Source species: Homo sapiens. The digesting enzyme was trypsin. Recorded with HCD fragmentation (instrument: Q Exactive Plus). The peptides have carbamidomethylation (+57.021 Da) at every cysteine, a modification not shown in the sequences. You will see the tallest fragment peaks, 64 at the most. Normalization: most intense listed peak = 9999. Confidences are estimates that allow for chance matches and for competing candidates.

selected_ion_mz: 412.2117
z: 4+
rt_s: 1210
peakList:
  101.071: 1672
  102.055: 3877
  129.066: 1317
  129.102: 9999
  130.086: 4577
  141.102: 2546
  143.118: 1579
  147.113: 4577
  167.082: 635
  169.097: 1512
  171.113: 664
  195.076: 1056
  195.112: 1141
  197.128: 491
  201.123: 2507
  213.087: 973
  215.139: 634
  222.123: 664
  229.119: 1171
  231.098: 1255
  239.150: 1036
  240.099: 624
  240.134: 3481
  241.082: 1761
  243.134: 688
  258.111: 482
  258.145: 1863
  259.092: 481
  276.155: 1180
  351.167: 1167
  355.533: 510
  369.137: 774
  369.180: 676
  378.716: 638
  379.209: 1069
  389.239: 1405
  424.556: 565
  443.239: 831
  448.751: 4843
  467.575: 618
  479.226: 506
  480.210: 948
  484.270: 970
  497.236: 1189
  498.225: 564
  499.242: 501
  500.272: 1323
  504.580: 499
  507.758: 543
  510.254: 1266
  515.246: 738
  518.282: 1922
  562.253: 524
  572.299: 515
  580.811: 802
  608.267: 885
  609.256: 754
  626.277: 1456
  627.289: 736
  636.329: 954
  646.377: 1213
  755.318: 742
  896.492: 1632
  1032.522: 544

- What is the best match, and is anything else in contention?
  VEEQKEEQKELEK 0.99

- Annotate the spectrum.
  y1+ at 147.113 | y2+ at 276.155 | y3+ at 389.239 | y4+ at 518.282 | y5+ at 646.377 | y8+ at 1032.522 | y9++ at 580.811 | b2+ at 229.119 | y1-H2O+ at 129.102 | y1-NH3+ at 130.086 | y2-H2O+ at 258.145 | y4-H2O+ at 500.272 | y6-H2O++ at 378.716 | y6-NH3++ at 379.209 | y7-H2O++ at 443.239 | y8-H2O++ at 507.758 | y9-NH3++ at 572.299 | y10-NH3++ at 636.329 | a2+ at 201.123 | internal EEQK at 515.246 | imm(Q) at 101.071 | imm(E) at 102.055

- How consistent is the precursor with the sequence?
  Theoretical m/z = 412.2124, thus error = -1.8 ppm.

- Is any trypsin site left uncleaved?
  2, C-terminal to K5 and K9.